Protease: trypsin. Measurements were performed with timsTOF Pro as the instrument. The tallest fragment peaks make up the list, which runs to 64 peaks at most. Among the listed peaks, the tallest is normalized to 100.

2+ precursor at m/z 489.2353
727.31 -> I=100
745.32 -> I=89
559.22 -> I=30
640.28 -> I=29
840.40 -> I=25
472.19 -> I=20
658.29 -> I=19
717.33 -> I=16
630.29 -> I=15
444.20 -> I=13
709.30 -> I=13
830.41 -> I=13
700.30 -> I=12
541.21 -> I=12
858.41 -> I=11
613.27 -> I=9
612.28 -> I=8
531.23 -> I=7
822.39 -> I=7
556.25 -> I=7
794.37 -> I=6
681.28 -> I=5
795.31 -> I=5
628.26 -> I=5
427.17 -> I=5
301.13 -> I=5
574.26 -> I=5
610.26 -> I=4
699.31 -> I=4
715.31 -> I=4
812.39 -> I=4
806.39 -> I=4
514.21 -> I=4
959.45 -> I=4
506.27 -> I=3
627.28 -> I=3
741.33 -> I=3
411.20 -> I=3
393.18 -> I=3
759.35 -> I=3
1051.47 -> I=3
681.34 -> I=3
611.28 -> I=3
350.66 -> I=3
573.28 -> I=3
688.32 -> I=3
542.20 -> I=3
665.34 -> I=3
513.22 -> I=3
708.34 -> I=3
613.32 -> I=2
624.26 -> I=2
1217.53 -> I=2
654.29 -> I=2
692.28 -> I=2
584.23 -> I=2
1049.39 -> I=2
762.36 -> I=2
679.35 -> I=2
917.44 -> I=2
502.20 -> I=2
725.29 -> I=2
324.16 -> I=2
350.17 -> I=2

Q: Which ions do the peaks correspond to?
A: 806.39 (y7), 472.19 (b4), 559.22 (b5 +S), 658.29 (b6 +V), 745.32 (b7 +S), 858.41 (b8 +I), 541.21 (b5-H2O), 542.20 (b5-NH3), 640.28 (b6-H2O), 727.31 (b7-H2O), 840.40 (b8-H2O), 444.20 (a4), 531.23 (a5), 630.29 (a6), 717.33 (a7), 830.41 (a8), 301.13 (YH internal), 411.20 (HSVS internal), 502.20 (NYHS internal)

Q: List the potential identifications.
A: GNYHSVSIT (99%)

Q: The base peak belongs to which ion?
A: Assignment for m/z 727.31: b7-H2O, i.e. the first 7 residues (GNYHSVS), charge 1+ after loss of water.

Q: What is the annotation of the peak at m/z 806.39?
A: The peak at m/z 806.39 is assigned to y7, which represents the last 7 residues (YHSVSIT), charge 1+.

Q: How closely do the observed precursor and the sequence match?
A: The calculated m/z is 489.2380, so the error is -5.5 ppm.

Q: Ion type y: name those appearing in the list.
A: y7.